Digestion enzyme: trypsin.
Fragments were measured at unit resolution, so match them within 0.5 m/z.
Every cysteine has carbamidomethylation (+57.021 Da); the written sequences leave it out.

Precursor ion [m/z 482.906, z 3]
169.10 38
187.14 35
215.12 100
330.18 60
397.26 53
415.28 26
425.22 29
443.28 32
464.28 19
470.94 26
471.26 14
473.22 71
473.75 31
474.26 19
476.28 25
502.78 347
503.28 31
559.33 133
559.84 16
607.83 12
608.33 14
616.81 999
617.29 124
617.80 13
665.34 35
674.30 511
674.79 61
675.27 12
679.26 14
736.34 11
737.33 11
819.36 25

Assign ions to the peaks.
- y4, 476.28
- y8, 819.36
- y10^2 +GK, 502.78
- y11^2 +L, 559.33
- y12^2 +D, 616.81
- y13^2 +D, 674.30
- b2 +VD, 215.12
- b4 +DL, 443.28
- y13-H2O^2, 665.34
- b4-H2O, 425.22
- a2, 187.14
- a4, 415.28

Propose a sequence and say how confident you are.
VDDLGKGGNDESLK
Estimated confidence: secure